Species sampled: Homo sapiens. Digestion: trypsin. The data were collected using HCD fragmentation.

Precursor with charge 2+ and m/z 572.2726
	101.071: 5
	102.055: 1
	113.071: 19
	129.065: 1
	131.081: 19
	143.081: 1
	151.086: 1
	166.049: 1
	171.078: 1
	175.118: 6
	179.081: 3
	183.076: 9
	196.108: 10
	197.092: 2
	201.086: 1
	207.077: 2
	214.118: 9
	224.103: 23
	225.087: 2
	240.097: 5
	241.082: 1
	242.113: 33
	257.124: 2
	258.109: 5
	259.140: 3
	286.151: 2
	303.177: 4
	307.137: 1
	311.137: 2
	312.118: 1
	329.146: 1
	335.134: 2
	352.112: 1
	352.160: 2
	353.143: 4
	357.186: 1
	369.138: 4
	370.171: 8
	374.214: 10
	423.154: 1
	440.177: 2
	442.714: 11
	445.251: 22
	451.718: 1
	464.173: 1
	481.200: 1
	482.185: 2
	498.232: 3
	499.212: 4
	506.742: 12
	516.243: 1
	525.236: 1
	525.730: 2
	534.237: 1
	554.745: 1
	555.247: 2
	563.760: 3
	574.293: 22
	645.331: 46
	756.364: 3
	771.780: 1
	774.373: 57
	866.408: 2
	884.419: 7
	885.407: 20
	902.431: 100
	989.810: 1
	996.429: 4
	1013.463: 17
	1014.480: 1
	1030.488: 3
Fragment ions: y(1) (175.118); y(2) (303.177); y(3) (374.214); y(4) (445.251); y(5) (574.293); y(6) (645.331); y(7) (774.373); y(8) (902.431); y(8)²⁺ (451.718); y(9) (1030.488); b(2) (242.113); b(3) (370.171); b(4) (499.212); y(2)-NH3 (286.151); y(3)-NH3 (357.186); y(7)-H2O (756.364); y(8)-H2O (884.419); y(8)-NH3 (885.407); y(8)-H2O²⁺ (442.714); y(9)-NH3 (1013.463); y(9)-H2O²⁺ (506.742); b(2)-H2O (224.103); b(2)-NH3 (225.087); b(3)-H2O (352.160); b(3)-NH3 (353.143); b(4)-H2O (481.200); b(4)-NH3 (482.185); a(2) (214.118); prec-NH3²⁺ (563.760); int AA (143.081); int EA-H2O (183.076); int EA (201.086); int QE-H2O (240.097); int QQ (257.124); int QE (258.109); int QEA-H2O (311.137); int QEA (329.146); imm. Q (101.071); imm. E (102.055)
Candidate sequences:
1. [+42.0106]-AQQEAEAAQR (99%)
Calculated monoisotopic mass: 1142.5316 Da; Error: -0.8 ppm; Matched intensity: 82%; Bonds covered: 9 of 9; From protein: Tubulin-folding cofactor B (TBCB, Q99426); Protein's organism: Homo sapiens; Precursor neutral mass: 1142.531 Da